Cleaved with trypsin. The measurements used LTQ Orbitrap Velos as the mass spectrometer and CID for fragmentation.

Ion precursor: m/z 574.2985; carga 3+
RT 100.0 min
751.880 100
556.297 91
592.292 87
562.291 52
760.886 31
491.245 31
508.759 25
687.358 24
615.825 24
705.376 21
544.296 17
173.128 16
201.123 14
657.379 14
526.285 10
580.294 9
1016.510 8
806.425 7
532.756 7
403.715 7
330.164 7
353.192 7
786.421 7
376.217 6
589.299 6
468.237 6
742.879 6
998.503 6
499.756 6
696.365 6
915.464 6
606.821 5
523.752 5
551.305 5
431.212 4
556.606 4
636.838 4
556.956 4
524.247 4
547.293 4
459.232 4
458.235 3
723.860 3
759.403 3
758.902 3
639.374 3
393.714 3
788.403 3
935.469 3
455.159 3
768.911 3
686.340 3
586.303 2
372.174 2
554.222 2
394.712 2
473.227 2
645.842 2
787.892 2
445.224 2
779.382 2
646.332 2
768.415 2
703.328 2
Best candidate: SLETILEETLTDTQK
Chance of being right: 99%
Alternative assignments: n/a
Modified residues: none
Elemental formula: C73H125N17O30
Calculated mass: 1719.8778 Da
Intensity explained: 65%
Backbone bonds with an ion: 11 of 14
Measured neutral mass: 1719.874 Da
Assignments:
* 376.217 = y3 +TQK
* 491.245 = y4 +D
* 592.292 = y5 +T
* 705.376 = y6 +L
* 353.192 = y6^2
* 806.425 = y7 +T
* 403.715 = y7^2
* 935.469 = y8 +E
* 468.237 = y8^2
* 532.756 = y9^2 +E
* 589.299 = y10^2 +L
* 645.842 = y11^2 +I
* 696.365 = y12^2 +T
* 760.886 = y13^2 +E
* 201.123 = b2 +SL
* 330.164 = b3 +E
* 431.212 = b4 +T
* 544.296 = b5 +I
* 657.379 = b6 +L
* 786.421 = b7 +E
* 915.464 = b8 +E
* 1016.510 = b9 +T
* 687.358 = y6-18
* 394.712 = y7-18^2
* 459.232 = y8-18^2
* 523.752 = y9-18^2
* 524.247 = y9-17^2
* 580.294 = y10-18^2
* 636.838 = y11-18^2
* 751.880 = y13-18^2
* 526.285 = b5-18
* 639.374 = b6-18
* 768.415 = b7-18
* 998.503 = b9-18
* 173.128 = a2
* 372.174 = internal-LEE